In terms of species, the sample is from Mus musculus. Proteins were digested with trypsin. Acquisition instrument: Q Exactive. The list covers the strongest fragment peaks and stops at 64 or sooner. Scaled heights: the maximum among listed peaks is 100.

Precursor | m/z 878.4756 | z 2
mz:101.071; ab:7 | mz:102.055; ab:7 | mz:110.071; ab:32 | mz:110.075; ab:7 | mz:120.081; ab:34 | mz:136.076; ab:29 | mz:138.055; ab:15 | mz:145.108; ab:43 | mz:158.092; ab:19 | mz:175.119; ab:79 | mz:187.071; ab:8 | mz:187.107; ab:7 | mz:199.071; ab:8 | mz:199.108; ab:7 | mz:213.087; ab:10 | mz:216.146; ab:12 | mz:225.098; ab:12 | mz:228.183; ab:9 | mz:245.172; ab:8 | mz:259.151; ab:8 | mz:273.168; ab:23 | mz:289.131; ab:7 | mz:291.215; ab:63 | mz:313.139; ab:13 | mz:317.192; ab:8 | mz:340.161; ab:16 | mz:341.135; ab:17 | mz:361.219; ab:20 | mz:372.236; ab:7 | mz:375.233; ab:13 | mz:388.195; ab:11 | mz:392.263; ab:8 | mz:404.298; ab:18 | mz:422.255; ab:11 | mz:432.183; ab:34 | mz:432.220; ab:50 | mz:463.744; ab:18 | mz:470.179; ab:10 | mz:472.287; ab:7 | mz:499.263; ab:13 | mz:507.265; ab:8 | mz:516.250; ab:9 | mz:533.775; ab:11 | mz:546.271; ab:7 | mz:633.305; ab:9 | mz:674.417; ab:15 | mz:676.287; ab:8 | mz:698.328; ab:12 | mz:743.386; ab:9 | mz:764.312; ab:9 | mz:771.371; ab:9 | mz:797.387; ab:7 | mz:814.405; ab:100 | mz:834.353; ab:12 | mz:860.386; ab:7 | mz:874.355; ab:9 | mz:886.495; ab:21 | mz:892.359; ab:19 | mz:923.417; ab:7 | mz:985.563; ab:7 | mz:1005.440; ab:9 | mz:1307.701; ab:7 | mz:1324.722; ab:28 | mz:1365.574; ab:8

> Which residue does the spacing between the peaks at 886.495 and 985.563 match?
For a gap of 99.068, the match is valine (V), with residue mass 99.068.

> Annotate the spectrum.
101.071 -> imm. Q, 145.108 -> cleaved tag, 158.092 -> y(1)-NH3, 175.119 -> y(1), 216.146 -> b(1), 317.192 -> b(2), 340.161 -> int(PNQ), 375.233 -> y(3), 432.220 -> b(3), 674.417 -> y(6), 771.371 -> b(6), 886.495 -> y(8), 985.563 -> y(9), 1307.701 -> y(12)-NH3, 1324.722 -> y(12)

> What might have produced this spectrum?
#1 (itraq4)-ATDPNQVPDVISSIR (90%)